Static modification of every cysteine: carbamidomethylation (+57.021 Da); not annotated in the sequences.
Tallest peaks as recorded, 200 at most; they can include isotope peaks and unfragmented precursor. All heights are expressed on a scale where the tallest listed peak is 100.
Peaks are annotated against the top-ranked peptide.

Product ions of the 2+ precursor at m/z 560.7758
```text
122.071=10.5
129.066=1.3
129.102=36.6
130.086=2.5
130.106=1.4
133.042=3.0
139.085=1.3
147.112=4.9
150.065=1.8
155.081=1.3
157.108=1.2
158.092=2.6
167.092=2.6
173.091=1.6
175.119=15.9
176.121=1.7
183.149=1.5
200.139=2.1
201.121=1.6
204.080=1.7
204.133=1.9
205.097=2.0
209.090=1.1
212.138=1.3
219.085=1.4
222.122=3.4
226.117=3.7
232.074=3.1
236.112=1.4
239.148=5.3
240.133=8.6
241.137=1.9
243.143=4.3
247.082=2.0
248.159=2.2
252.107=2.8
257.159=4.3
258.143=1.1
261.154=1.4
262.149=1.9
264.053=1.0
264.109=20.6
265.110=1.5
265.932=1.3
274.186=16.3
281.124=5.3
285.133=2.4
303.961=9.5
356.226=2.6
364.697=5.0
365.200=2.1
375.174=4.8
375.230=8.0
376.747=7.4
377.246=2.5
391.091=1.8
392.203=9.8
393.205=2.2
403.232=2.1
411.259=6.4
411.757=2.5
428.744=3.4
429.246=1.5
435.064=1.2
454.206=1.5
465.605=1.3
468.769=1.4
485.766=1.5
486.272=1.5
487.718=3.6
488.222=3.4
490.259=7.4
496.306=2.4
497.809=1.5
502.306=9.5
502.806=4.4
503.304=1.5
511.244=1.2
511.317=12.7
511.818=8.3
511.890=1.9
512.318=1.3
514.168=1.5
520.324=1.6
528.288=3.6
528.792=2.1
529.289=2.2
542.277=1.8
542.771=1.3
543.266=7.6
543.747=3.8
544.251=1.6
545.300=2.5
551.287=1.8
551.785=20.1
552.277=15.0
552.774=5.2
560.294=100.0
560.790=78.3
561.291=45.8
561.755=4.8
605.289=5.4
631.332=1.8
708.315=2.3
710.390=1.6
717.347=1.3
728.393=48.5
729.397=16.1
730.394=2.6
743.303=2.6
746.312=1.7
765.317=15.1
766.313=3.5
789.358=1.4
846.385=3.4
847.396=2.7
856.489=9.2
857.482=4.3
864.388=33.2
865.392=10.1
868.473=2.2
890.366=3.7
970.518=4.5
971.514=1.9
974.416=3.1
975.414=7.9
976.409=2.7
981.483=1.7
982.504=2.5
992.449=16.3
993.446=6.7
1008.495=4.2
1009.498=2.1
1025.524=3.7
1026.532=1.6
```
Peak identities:
y7	864.388
y8	992.449
y1	175.119
y6	765.317
y7+i	865.392
b2-NH3	240.133
y3	375.230
y8-NH3	975.414
y4	490.259
y8+i	993.446
y5	605.289
b2-H2O	239.148
b2	257.159
y8-H2O^2	487.718
y8-H2O^2+i	488.222
y7-H2O	846.385
y8-H2O	974.416
imm(C(cam))	133.042
y8-NH3+i	976.409
y7-H2O+i	847.396
y1-NH3	158.092
b3	356.226
y2	262.149
b2-NH3+i	241.137
internal CDD	391.091
b6	746.312
y1+i	176.121
y1-H2O	157.108
Suggested sequence: KQVCDDISR, probability 99%
Modifications: only the fixed ones; Molecular formula: C44H77N15O17S; Theoretical neutral mass: 1119.5343 Da; Intensity explained: 21%; Bonds covered: 8 of 8; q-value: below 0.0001; From protein: Steroid receptor RNA activator 1 (SRA1, Q9HD15); Location: 119-127; Residues the ladder does not order: none

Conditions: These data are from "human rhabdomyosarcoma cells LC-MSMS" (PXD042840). Species sampled: Homo sapiens. Sample details: run type: blank. The proteins underwent trypsin digestion. Data were collected with HCD fragmentation on Q Exactive HF.